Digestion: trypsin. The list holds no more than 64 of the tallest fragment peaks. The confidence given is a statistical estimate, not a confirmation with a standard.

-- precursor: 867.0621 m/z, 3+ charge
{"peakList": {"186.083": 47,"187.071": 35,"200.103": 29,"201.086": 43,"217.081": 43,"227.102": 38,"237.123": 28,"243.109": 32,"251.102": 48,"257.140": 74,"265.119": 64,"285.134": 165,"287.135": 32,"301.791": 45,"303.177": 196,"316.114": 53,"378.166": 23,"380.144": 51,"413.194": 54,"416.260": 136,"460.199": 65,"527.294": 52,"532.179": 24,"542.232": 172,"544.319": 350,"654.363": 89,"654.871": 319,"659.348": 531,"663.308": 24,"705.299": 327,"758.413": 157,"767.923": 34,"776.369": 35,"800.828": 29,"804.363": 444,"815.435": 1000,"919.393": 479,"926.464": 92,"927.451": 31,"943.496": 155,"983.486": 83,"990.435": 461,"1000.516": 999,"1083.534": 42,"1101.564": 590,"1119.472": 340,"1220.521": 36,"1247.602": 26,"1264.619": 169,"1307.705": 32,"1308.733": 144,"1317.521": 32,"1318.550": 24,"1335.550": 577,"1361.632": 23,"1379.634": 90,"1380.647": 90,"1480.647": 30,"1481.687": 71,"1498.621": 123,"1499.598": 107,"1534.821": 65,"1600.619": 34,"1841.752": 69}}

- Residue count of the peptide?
  Residue count: 23.

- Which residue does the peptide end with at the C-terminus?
  That is arginine (R).

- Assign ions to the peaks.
  303.177: y2 +QR; 416.260: y3 +L; 544.319: y4 +Q; 659.348: y5 +D; 758.413: y6 +V; 815.435: y7 +G; 943.496: y8 +Q; 1000.516: y9 +G; 1101.564: y10 +T; 1264.619: y11 +Y; 285.134: b2 +HF; 413.194: b4 +GA; 542.232: b5 +E; 705.299: b6 +Y; 804.363: b7 +V; 919.393: b8 +D; 460.199: b8^2; 990.435: b9 +A; 1119.472: b10 +E; 1220.521: b11 +T; 1335.550: b12 +D; 1498.621: b13 +Y; 1841.752: b17; 527.294: y4-17; 926.464: y8-17; 983.486: y9-17; 1247.602: y11-17; 1361.632: y12-18; 1317.521: b12-18; 257.140: a2; 776.369: a7; 187.071: DA internal; 201.086: AE internal; 217.081: TD internal; 237.123: YT-28 internal; 243.109: GQG internal; 265.119: YT internal; 287.135: TGQ internal; 316.114: DAE internal; 378.166: YVD internal; 380.144: TDY internal

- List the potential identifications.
  HFGAEYVDAETDYTGQGVDQLQR
Chance of being right: 0.99
Close rivals: nothing close

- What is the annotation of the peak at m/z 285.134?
  It is b2 at m/z 285.134: the first 2 residues (HF), charge 1+.

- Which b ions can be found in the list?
  b2, b4, b5, b6, b7, b8, b9, b10, b11, b12, b13 and b17.